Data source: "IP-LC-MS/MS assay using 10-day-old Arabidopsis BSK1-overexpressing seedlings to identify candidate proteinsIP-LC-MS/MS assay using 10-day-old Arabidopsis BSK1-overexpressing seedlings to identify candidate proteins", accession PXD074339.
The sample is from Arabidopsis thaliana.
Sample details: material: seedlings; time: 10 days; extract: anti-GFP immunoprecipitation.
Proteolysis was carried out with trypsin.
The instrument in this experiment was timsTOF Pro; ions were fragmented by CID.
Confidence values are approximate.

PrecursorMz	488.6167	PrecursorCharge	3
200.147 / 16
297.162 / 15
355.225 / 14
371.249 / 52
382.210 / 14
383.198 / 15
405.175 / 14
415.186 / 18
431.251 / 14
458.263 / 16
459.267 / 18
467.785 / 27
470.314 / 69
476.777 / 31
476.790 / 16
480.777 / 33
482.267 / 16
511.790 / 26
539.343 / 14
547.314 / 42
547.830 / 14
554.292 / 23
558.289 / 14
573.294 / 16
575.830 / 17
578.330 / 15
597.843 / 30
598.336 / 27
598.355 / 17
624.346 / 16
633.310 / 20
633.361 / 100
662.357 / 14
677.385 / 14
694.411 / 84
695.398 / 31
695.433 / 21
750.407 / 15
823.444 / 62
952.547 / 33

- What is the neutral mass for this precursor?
  1462.828 Da, where the mass equals 3 times (m/z − 1.00728).

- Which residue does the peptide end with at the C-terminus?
  Arginine, R.

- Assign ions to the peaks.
  371.249 y3 +PVR
470.314 y4 +V
694.411 y6 +HS
823.444 y7 +E
511.790 y9++ +AK
597.843 y11++ +TA
633.361 y12++ +A
547.314 b11++
539.343 y5-H2O
677.385 y6-NH3
624.346 y12-H2O++

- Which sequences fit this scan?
  VVATAAKEHSVPVR
ID confidence: 99%

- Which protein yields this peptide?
  Hydroxymethylglutaryl-CoA lyase, mitochondrial (HMGCL, O81027), residues 287 to 300; number of other genes with the same peptide: 5.

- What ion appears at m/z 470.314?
  Ion: y4. m/z: 470.314. Corresponds to the last 4 residues (VPVR), charge 1+.